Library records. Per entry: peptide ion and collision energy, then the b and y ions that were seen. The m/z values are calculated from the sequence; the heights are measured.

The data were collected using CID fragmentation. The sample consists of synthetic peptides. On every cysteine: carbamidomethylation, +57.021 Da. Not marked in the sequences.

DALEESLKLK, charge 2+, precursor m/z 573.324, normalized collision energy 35
187.071  129 <b2>,
260.197  145 <y2>,
300.155  159 <b3>,
359.229  7 <y6^2+>,
388.292  117 <y3>,
423.750  46 <y7^2+>,
429.198  93 <b4>,
480.292  1000 <y8^2+>,
500.271  5 <b9^2+>,
501.376  115 <y4>,
515.811  646 <y9^2+>,
558.241  53 <b5>,
588.408  301 <y5>,
645.273  49 <b6>,
717.451  762 <y6>,
758.357  62 <b7>,
846.493  967 <y7>,
886.452  54 <b8>,
959.577  214 <y8>,
999.536  255 <b9>,
1030.614  1 <y9>

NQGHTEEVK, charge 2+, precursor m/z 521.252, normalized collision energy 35
147.113  9 <y1>,
219.098  8 <b4^2+>,
243.109  232 <b2>,
246.181  424 <y2>,
300.130  43 <b3>,
303.161  15 <y5^2+>,
334.143  5 <b6^2+>,
375.224  73 <y3>,
398.665  29 <b7^2+>,
400.201  56 <y7^2+>,
437.189  111 <b4>,
448.199  30 <b8^2+>,
464.230  227 <y8^2+>,
504.266  1000 <y4>,
538.237  59 <b5>,
605.314  201 <y5>,
667.279  95 <b6>,
742.373  149 <y6>,
796.322  630 <b7>,
799.394  978 <y7>,
895.390  257 <b8>,
927.453  6 <y8>

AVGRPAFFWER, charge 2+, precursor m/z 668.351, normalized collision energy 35
228.134  7 <b3>,
241.148  5 <b5^2+>,
304.162  11 <y2>,
350.200  5 <b7^2+>,
384.235  235 <b4>,
423.735  17 <b8^2+>,
428.211  10 <y6^2+>,
476.737  43 <y7^2+>,
481.288  6 <b5>,
490.241  51 <y3>,
516.774  19 <b9^2+>,
552.325  27 <b6>,
581.296  145 <b10^2+>,
583.299  36 <y9^2+>,
632.833  35 <y10^2+>,
637.309  84 <y4>,
699.394  99 <b7>,
784.378  58 <y5>,
846.462  166 <b8>,
855.415  45 <y6>,
952.468  1000 <y7>,
1032.541  140 <b9>,
1161.584  374 <b10>,
1165.590  3 <y9>

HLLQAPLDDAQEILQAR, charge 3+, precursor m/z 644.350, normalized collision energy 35
244.153  2 <y4^2+>,
246.156  152 <y2>,
251.150  4 <b2>,
282.169  7 <b5^2+>,
330.695  13 <b6^2+>,
364.234  7 <b3>,
365.216  9 <y6^2+>,
374.215  359 <y3>,
387.237  33 <b7^2+>,
429.246  60 <y7^2+>,
444.751  18 <b8^2+>,
464.764  15 <y8^2+>,
487.299  470 <y4>,
492.293  65 <b4>,
502.264  66 <b9^2+>,
522.278  22 <y9^2+>,
537.783  295 <b10^2+>,
563.330  203 <b5>,
579.791  34 <y10^2+>,
600.383  298 <y5>,
601.812  164 <b11^2+>,
660.383  3 <b6>,
666.333  586 <b12^2+>,
684.859  64 <y12^2+>,
720.378  44 <y13^2+>,
722.875  1000 <b13^2+>,
729.425  234 <y6>,
773.467  80 <b7>,
779.417  904 <b14^2+>,
784.407  16 <y14^2+>,
843.446  550 <b15^2+>,
857.484  134 <y7>,
878.965  540 <b16^2+>,
888.494  44 <b8>,
897.491  4 <y16^2+>,
928.521  16 <y8>,
1003.521  45 <b9>,
1043.548  27 <y9>,
1074.558  61 <b10>,
1158.575  3 <y10>,
1202.616  30 <b11>,
1271.659  2 <y11>,
1331.659  18 <b12>,
1368.712  2 <y12>,
1444.743  9 <b13>

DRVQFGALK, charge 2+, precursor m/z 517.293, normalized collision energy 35
147.113  14 <y1>,
250.135  1 <b4^2+>,
260.197  66 <y2>,
268.166  1 <y5^2+>,
272.135  21 <b2>,
323.669  1 <b5^2+>,
331.234  18 <y3>,
332.195  9 <y6^2+>,
352.180  11 <b6^2+>,
371.204  10 <b3>,
381.729  1 <y7^2+>,
387.698  27 <b7^2+>,
388.255  58 <y4>,
444.240  3 <b8^2+>,
459.780  1000 <y8^2+>,
499.262  64 <b4>,
535.324  48 <y5>,
646.331  53 <b5>,
663.382  24 <y6>,
703.352  47 <b6>,
762.451  63 <y7>,
774.389  379 <b7>,
887.473  436 <b8>

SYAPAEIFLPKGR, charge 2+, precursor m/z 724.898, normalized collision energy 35
232.140  10 <y2>,
251.103  27 <b2>,
322.140  21 <b3>,
359.224  1 <y6^2+>,
360.235  10 <y3>,
415.766  1 <y7^2+>,
419.193  3 <b4>,
457.288  246 <y4>,
480.287  19 <y8^2+>,
490.230  9 <b5>,
515.806  8 <y9^2+>,
564.332  1000 <y10^2+>,
570.372  99 <y5>,
599.851  397 <y11^2+>,
609.332  3 <b11^2+>,
619.272  32 <b6>,
681.382  14 <y12^2+>,
717.441  157 <y6>,
732.356  6 <b7>,
830.525  116 <y7>,
879.425  30 <b8>,
959.567  69 <y8>,
992.509  57 <b9>,
1030.604  33 <y9>,
1089.562  5 <b10>,
1127.657  158 <y10>,
1198.694  29 <y11>,
1217.656  5 <b11>,
1274.678  5 <b12>

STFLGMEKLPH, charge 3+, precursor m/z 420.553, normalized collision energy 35
127.068  1 <y2^2+>,
156.077  19 <y1>,
189.087  121 <b2>,
247.658  7 <y4^2+>,
253.130  15 <y2>,
312.179  5 <y5^2+>,
336.155  11 <b3>,
366.214  17 <y3>,
377.699  18 <y6^2+>,
406.210  88 <y7^2+>,
447.723  1 <b8^2+>,
449.239  9 <b4>,
462.752  130 <y8^2+>,
494.309  17 <y4>,
504.265  3 <b9^2+>,
506.261  4 <b5>,
536.286  1000 <y9^2+>,
552.792  7 <b10^2+>,
586.810  35 <y10^2+>,
623.351  9 <y5>,
637.301  1 <b6>,
754.392  4 <y6>,
766.344  1 <b7>,
811.413  9 <y7>,
894.439  1 <b8>,
924.497  1 <y8>,
1007.523  1 <b9>